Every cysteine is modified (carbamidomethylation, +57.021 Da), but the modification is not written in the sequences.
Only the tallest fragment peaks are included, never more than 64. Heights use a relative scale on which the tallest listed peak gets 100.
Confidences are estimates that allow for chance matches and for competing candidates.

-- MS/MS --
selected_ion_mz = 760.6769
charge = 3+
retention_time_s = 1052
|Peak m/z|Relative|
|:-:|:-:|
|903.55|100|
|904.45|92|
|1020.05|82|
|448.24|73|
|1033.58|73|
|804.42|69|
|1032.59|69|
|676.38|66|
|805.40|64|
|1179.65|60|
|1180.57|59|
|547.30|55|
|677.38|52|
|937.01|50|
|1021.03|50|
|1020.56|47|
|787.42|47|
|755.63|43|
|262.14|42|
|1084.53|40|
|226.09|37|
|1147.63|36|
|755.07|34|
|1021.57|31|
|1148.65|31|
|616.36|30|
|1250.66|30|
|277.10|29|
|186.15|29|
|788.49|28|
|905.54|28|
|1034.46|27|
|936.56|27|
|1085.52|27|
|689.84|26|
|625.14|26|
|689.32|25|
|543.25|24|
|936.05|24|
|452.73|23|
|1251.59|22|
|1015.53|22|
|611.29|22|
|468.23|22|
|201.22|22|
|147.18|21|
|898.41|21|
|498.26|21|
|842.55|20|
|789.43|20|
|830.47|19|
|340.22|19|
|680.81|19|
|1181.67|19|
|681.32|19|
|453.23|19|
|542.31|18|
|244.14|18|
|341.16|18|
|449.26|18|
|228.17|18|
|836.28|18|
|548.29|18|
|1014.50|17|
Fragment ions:
147.18	y1
262.14	y2
448.24	y4
547.30	y5
676.38	y6
804.42	y7
903.55	y8
1032.59	y9
1179.65	y10
1250.66	y11
625.14	b11^2
689.32	b12^2
787.42	y7-NH3
1014.50	y9-H2O
1015.53	y9-NH3
226.09	b2-NH3
340.22	b3-H2O
468.23	b4-H2O
542.31	b10-H2O^2
936.56	b17-H2O^2
755.07	prec-H2O^3
449.26	y4 iso1
548.29	y5 iso1
788.49	y7-NH3 iso1
1251.59	y11 iso1
Best candidate: QNDKPEGTCAFEVQEVGEDK
Confidence: almost certain
Monoisotopic mass: 2279.0012 Da
Explained intensity: 42%
Cleavages seen: 10 of 19
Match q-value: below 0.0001
Protein's organism: Nitrosopumilus maritimus
Neutral mass: 2279.009 Da
Order taken from the database: Q1-C9, G17-E18

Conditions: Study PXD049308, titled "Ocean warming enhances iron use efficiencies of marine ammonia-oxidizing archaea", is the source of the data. The sample was prepared from Nitrosopumilus maritimus SCM1. Sample conditions: strain: SCM1; material: whole cells; medium: trace metal clean medium with 1 mM ammonia. Proteins were digested with trypsin. The instrument used was Orbitrap Fusion. The fragment scans are low resolution (about ±0.5 m/z).